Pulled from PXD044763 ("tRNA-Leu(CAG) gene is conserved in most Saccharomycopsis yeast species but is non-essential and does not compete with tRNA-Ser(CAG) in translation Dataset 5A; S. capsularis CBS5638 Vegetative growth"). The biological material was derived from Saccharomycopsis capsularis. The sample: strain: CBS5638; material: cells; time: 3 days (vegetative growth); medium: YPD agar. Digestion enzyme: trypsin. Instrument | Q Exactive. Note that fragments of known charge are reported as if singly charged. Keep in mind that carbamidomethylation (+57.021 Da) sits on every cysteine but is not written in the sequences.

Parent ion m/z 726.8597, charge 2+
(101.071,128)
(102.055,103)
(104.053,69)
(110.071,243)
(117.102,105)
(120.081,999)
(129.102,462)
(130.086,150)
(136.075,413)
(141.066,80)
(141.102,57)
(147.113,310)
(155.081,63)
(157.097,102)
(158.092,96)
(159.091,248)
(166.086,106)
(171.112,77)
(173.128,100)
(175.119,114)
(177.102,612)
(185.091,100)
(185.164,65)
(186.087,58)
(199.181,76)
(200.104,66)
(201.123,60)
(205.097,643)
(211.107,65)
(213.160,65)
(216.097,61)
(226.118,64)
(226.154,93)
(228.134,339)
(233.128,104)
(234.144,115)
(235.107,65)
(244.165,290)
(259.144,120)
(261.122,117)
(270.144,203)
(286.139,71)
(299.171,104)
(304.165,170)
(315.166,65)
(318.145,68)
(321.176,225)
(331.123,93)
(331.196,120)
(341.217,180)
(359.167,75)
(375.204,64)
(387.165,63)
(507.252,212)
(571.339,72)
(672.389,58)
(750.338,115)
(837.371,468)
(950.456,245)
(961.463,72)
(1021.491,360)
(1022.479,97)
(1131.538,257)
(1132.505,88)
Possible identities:
* GFVQALSNEWSSK [99%]
Mods: none
Precursor error: +0.2 ppm
Matched intensity: 62%
Backbone bonds with an ion: 10 of 12
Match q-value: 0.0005
Neutral mass: 1451.705 Da
Peak assignments: [(120.081, "immonium F"), (205.097, "b2"), (177.102, "a2"), (837.371, "y7"), (129.102, "y1-H2O"), (1021.491, "y9"), (228.134, "int. VQ"), (147.113, "y1"), (1131.538, "y10-H2O"), (159.091, "immonium W"), (950.456, "y8"), (321.176, "y3"), (507.252, "y4"), (304.165, "b3"), (130.086, "y1-NH3"), (101.071, "immonium Q"), (234.144, "y2"), (750.338, "y6"), (299.171, "int. VQA"), (102.055, "immonium E"), (173.128, "int. LS-CO"), (331.123, "int. SNE"), (200.104, "int. QA"), (315.166, "int. LSN"), (375.204, "int. FVQ"), (201.123, "int. LS")]